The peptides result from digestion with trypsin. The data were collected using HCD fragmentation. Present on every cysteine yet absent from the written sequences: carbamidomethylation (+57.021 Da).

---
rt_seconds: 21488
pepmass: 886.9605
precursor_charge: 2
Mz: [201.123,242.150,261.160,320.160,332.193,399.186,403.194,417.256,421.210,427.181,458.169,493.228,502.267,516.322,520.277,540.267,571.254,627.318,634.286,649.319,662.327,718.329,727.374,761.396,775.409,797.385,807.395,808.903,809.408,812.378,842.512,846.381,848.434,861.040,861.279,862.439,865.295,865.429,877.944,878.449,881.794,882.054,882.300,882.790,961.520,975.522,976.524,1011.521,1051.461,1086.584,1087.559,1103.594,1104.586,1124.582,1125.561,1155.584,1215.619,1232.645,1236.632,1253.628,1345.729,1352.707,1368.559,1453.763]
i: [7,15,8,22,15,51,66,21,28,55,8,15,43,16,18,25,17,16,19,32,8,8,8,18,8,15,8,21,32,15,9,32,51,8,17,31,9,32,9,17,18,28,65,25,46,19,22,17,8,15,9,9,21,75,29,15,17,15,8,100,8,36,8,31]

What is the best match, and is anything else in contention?
[Carbamyl]-LYTVEYLSNMVGGRK
Probability: 0.99

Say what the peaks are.
201.12 (int(TV)), 320.16 (b2), 403.19 (b3-H2O), 417.26 (y4), 421.21 (b3), 493.23 (int(YTVE)), 502.27 (b4-H2O), 516.32 (y5), 520.28 (b4), 627.32 (y11^2+), 649.32 (b5), 727.37 (y13^2+), 761.40 (y7), 808.90 (y14^2+), 809.41 (y14^2+ iso1), 812.38 (b6), 848.43 (y8), 877.94 (precursor-H2O^2+), 878.45 (precursor-NH3^2+), 961.52 (y9), 1124.58 (y10), 1253.63 (y11), 1352.71 (y12), 1453.76 (y13)

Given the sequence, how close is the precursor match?
The deviation from the calculated m/z of 886.9536 is +7.7 ppm.

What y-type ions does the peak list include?
y4, y5, y7, y8, y9, y10, y11, y12, y13 and y14.

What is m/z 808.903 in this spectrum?
m/z 808.903 is assigned as y14^2+, that is, the last 14 residues (YTVEYLSNMVGGRK), charge 2+.